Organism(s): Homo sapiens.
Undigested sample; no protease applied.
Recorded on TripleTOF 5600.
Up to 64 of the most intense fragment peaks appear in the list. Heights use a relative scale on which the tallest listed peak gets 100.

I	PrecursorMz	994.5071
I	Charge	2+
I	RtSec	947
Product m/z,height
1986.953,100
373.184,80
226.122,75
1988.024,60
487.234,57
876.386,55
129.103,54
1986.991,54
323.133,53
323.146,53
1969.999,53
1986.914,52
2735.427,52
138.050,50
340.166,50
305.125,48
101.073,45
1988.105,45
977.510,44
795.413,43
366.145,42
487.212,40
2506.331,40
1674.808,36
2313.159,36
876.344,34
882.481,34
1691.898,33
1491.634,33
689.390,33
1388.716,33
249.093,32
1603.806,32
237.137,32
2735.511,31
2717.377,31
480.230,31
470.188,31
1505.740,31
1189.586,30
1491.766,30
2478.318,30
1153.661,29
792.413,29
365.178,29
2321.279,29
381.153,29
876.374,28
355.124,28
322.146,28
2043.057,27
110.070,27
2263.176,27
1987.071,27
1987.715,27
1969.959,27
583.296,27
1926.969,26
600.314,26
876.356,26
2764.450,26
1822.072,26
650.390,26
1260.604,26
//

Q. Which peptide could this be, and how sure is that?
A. NPQFIKATIVHQDQAYD [secure]

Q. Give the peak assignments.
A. [(101.073, "Imm-Q"), (110.070, "Imm-H"), (322.146, "b3-H2O"), (323.133, "b3-NH3"), (340.166, "b3"), (373.184, "internal PQF"), (381.153, "internal HQD"), (470.188, "b4-NH3"), (480.230, "internal VHQD"), (487.234, "b4"), (583.296, "b5-NH3"), (600.314, "b5"), (689.390, "b12²⁺"), (876.344, "y7"), (882.481, "b8-H2O"), (1189.586, "y10"), (1260.604, "y11"), (1388.716, "y12"), (1603.806, "b14-NH3"), (1691.898, "b15"), (1988.024, "prec")]

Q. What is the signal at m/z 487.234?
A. At m/z 487.234: b4, corresponding to the first 4 residues (NPQF), charge 1+.

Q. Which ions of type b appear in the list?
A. b3, b4, b5, b12 and b15.

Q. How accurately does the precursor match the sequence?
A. The expected m/z is 994.4972, making the error +9.9 ppm.

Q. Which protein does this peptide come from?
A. Semaphorin-7A (SEMA7A, O75326), residues 221 to 237.